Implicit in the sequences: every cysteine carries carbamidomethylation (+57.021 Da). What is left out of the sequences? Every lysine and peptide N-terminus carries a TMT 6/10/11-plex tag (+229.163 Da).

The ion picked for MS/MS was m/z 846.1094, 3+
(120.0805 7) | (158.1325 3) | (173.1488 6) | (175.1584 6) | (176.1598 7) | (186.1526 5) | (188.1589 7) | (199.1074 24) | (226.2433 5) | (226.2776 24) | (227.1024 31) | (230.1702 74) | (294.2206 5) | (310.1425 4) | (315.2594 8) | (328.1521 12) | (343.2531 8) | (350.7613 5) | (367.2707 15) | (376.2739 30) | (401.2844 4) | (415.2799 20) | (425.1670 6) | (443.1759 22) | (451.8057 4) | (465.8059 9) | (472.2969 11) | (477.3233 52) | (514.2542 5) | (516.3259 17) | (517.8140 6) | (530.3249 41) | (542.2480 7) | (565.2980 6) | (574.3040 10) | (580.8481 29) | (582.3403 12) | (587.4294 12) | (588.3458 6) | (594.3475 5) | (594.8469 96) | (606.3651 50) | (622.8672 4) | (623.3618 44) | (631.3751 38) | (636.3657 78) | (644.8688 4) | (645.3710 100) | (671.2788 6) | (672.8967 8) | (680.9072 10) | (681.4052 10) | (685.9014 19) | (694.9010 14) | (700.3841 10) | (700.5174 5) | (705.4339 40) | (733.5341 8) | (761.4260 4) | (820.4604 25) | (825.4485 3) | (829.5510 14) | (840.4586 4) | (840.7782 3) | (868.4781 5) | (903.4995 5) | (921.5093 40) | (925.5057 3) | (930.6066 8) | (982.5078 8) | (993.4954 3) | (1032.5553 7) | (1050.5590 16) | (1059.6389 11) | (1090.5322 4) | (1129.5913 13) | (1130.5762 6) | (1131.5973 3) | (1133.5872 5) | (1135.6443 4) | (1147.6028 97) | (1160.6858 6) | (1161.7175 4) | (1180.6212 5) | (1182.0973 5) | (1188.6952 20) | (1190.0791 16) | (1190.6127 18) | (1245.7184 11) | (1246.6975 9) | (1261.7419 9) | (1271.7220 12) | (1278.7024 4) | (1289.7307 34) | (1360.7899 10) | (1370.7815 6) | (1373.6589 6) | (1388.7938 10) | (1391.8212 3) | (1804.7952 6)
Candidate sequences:
1) LEGGGGPAGGFEDEGEDKK 90%
Chemical formula: C101[13C]12H177N24[15N]3O38; Calculated monoisotopic mass: 2535.3061 Da; Intensity explained: 14%; Organism: Homo sapiens; Measured neutral mass: 2535.306 Da; Residues whose order the peaks leave open: P7-A8, G15-D17
Identified fragments:
ion	m/z
imm F	120.0805
whole tag	230.1702
a1	315.2594
b1	343.2531
y2(2+)	367.2707
y1	376.2739
b2	472.2969
y5(2+)	517.8140
y6(2+)	582.3403
b6	700.3841
y2	733.5341
b8	868.4781
b9	925.5057
b10	982.5078
b11	1129.5913
y7	1278.7024
b13	1373.6589

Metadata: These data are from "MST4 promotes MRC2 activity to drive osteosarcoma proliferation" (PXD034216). The analysed material came from Homo sapiens. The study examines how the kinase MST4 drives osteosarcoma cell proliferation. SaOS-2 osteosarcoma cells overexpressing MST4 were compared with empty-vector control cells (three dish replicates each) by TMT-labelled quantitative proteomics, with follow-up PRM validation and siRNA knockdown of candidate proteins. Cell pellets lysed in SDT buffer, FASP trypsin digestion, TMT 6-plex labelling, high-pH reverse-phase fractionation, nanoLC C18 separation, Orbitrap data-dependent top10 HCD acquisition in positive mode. Conditions of this sample: strain: SaOS-2; material: osteosarcoma cells; tmt mix: MST4 overexpression and empty vector control, three replicates each. For digestion, trypsin was used. Instrument: Orbitrap Fusion, HCD.